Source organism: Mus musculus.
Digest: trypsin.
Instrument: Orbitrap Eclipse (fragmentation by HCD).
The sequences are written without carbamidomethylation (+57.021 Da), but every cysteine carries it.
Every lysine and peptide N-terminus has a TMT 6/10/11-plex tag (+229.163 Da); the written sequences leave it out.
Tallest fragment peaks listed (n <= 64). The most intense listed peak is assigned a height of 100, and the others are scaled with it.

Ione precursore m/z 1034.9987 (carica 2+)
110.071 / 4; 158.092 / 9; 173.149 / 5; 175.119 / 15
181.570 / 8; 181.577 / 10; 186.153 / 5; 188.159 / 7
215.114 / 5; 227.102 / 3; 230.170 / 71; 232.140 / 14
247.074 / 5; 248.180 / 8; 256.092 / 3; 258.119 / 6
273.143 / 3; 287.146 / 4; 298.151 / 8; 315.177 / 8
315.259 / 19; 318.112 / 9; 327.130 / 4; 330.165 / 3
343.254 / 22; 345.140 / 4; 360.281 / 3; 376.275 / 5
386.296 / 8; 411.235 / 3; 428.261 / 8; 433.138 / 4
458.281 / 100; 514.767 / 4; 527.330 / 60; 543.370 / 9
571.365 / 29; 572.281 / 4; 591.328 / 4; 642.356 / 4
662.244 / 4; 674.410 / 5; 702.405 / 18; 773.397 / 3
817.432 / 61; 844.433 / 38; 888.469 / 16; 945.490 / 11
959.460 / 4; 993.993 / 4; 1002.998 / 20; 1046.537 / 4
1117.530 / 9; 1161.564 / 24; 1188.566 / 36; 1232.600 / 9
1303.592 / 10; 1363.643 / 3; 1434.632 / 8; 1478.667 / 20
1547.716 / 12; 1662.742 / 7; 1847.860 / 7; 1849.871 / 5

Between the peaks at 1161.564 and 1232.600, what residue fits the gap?
Subtraction gives 71.036, which matches the residue mass of alanine (A) (71.037).

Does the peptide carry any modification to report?
Yes, this peptide carries oxidation on M15.

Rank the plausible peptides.
  LDLMDAGTDAMDVLM[+15.9949]GR (confidence 99%)

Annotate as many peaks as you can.
175.119 y1; 232.140 y2; 591.328 y5; 343.254 b1; 458.281 b2; 571.365 b3; 702.405 b4; 817.432 b5; 888.469 b6; 945.490 b7; 1046.537 b8; 1161.564 b9; 1232.600 b10; 1363.643 b11; 1478.667 b12; 158.092 y1-NH3; 215.114 y2-NH3; 315.177 y3-CH4SO; 428.261 y4-CH4SO; 527.330 y5-CH4SO; 642.356 y6-CH4SO; 773.397 y7-CH4SO; 844.433 y8-CH4SO; 959.460 y9-CH4SO; 1117.530 y11-CH4SO; 1188.566 y12-CH4SO; 1303.592 y13-CH4SO; 1434.632 y14-CH4SO; 1547.716 y15-CH4SO; 1662.742 y16-CH4SO; 315.259 a1; 543.370 a3; 674.410 a4; 1002.998 prec-CH4SO++; 247.074 int MD; 318.112 int MDA; 345.140 int DAGT; 433.138 int DAMD; 230.170 tag ion

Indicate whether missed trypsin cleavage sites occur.
None were missed.

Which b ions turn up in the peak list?
b1, b2, b3, b4, b5, b6, b7, b8, b9, b10, b11 and b12.

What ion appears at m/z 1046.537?
The ion observed at m/z 1046.537 is b8. It represents the first 8 residues (LDLMDAGT), charge 1+.

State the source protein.
Dynamin-1-like protein (Dnm1l, Q8K1M6), residues 217 to 233.